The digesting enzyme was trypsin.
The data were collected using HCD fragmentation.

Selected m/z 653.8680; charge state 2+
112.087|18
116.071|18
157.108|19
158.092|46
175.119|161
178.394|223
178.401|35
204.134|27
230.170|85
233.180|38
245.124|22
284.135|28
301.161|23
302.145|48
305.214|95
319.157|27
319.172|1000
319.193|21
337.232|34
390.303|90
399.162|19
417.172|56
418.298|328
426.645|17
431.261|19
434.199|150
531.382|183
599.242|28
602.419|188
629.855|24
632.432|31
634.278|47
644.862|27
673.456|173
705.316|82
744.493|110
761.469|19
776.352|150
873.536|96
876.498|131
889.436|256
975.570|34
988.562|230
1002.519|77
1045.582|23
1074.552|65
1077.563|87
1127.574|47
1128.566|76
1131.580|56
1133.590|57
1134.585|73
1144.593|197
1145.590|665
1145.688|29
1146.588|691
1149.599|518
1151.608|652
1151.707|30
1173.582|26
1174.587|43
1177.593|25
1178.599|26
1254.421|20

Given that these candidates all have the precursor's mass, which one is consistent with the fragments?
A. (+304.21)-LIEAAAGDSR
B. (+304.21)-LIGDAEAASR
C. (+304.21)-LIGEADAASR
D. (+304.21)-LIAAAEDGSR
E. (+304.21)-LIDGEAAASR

(+304.21)-LIAAAEDGSR, option D. Number of matched b and y ions: 8 for A, 6 for B, 6 for C, 15 for D and 6 for E.

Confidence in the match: 99%
Labelled peaks: 175.119 [y1]; 319.172 [y3]; 434.199 [y4]; 634.278 [y6]; 705.316 [y7]; 776.352 [y8]; 889.436 [y9]; 418.298 [b1]; 531.382 [b2]; 602.419 [b3]; 673.456 [b4]; 744.493 [b5]; 873.536 [b6]; 988.562 [b7]; 1045.582 [b8]; 157.108 [y1-H2O]; 158.092 [y1-NH3]; 245.124 [y2-NH3]; 301.161 [y3-H2O]; 302.145 [y3-NH3]; 417.172 [y4-NH3]; 390.303 [a1]; 644.862 [precursor-H2O++]; 112.087 [Imm-R-NH3]; 305.214 [tag ion]